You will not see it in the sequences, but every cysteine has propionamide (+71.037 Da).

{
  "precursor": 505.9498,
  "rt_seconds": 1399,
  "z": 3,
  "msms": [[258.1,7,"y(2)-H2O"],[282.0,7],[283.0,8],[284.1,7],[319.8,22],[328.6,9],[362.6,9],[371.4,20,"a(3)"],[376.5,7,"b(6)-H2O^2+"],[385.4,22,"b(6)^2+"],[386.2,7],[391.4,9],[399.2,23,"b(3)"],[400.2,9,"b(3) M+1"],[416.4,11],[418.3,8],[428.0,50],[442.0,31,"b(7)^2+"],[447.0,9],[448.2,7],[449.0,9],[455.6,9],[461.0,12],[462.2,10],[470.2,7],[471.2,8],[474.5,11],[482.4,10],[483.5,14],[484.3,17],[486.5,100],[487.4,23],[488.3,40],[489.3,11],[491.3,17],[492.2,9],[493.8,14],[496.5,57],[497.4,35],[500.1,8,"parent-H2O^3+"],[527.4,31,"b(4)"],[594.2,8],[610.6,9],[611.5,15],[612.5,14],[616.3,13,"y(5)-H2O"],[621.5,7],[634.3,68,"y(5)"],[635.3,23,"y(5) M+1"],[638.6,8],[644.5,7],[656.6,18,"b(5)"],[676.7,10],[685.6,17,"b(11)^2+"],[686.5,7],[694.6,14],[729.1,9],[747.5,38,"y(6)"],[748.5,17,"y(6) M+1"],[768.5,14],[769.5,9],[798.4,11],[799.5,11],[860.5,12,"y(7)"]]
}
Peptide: RIEKELLETQEK [very strong]
PTMs: none
Formula: C65H114N18O23
Calculated monoisotopic mass: 1514.8304 Da
Precursor mass error: -1.9 ppm
Matched intensity: 33%
Bond coverage: 6 of 11
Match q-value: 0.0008
Residues the ladder does not order: R1-E3, E8-E11

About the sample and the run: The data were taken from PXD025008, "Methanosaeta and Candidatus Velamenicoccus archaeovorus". Recorded for this sample: run type: fraction series; organism: Methanosaeta and Candidatus Velamenicoccus archaeovorus (enrichment culture); material: cells; medium: methanogenic medium with limonene as carbon source; extract: 10 000 S pellet (10kS cells); fraction: gel slice 02. enzyme=trypsin. Peptides were fragmented with CID and the spectra were recorded on LTQ Orbitrap Velos. The fragment scans are low resolution (about ±0.5 m/z).